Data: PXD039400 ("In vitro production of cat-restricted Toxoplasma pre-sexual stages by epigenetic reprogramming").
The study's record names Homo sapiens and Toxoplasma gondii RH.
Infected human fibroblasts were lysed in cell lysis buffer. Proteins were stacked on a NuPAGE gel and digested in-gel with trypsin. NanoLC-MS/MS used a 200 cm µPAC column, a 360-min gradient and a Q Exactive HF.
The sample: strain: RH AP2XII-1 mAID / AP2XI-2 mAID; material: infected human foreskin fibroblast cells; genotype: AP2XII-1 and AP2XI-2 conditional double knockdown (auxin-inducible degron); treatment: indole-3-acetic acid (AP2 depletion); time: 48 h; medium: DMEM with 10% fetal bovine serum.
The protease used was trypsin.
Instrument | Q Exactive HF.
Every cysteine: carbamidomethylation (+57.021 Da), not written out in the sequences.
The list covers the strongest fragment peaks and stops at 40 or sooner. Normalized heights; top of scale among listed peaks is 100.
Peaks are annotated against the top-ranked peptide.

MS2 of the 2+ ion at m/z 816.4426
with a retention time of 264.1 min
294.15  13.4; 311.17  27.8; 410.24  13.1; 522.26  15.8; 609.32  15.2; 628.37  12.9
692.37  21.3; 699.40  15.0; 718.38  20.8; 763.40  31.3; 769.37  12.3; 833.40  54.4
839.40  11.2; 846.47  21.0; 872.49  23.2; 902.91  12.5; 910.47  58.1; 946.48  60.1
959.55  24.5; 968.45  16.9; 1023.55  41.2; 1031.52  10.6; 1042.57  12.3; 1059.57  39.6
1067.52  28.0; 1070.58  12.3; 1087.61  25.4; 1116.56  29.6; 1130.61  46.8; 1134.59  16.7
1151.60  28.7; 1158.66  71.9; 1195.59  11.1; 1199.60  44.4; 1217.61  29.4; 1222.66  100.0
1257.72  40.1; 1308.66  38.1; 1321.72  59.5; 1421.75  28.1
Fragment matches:
  522.26 y(4)
  692.37 y(6) +GI
  763.40 y(7) +A
  910.47 y(8) +F
  1023.55 y(9) +L
  1151.60 y(10) +Q
  1222.66 y(11) +A
  1321.72 y(12) +V
  311.17 b(3) +NPV
  410.24 b(4) +V
  628.37 y(6)-CH4SO
  699.40 y(7)-CH4SO
  846.47 y(8)-CH4SO
  959.55 y(9)-CH4SO
  1087.61 y(10)-CH4SO
  1134.59 y(10)-NH3
  1158.66 y(11)-CH4SO
  1257.72 y(12)-CH4SO
  294.15 b(3)-NH3
Top hit: NPVVAQLFAGIVM(ox)EK
ID confidence: 90%
Alternative assignments: none close
Theoretical neutral mass: 1630.8753 Da
Intensity explained: 53%
Bond coverage: 8 of 14
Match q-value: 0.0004
Residues whose order the peaks leave open: N1-V3, G10-I11, V12-K15